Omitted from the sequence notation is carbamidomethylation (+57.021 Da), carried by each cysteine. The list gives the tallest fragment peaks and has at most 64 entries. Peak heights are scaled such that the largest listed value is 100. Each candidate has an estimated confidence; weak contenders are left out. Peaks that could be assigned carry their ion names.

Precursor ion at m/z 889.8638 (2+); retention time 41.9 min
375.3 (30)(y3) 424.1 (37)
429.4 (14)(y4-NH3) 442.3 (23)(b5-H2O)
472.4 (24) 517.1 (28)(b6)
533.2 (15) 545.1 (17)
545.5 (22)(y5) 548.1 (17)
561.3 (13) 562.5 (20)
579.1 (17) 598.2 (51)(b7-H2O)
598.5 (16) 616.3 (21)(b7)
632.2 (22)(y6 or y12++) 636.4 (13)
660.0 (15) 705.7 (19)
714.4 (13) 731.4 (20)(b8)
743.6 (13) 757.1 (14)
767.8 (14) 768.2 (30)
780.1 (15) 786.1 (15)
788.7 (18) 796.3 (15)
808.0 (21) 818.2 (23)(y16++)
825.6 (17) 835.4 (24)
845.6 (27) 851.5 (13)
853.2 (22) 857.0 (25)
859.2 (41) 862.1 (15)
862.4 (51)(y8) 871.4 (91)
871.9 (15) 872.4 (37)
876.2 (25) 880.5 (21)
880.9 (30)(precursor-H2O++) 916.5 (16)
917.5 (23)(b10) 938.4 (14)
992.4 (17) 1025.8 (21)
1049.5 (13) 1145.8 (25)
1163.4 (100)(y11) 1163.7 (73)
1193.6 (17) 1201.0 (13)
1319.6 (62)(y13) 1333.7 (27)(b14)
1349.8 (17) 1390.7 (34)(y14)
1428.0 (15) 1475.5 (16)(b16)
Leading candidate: GSDEAGVDGEDDSVAAER, probability 0.99
Modified residues: none | Theoretical neutral mass: 1777.7238 Da | Precursor error: -6.1 ppm | Bonds covered: 11 of 17 | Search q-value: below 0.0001 | Source protein: ABC transporter domain-containing protein (AB1Y20_000498, A0AB34KAL6) | Residues: 1468-1485 | Order not fixed by the main ion series: G1-S2, D3-E4, G9-E10, D11-S13, E17-R18

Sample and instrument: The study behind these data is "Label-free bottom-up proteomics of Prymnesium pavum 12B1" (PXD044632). The biological material was derived from Prymnesium parvum. Enzyme: trypsin. The mass spectrometer used was Orbitrap Fusion, with CID as the fragmentation method. Low-resolution MS/MS; allow 0.5 m/z on fragment masses.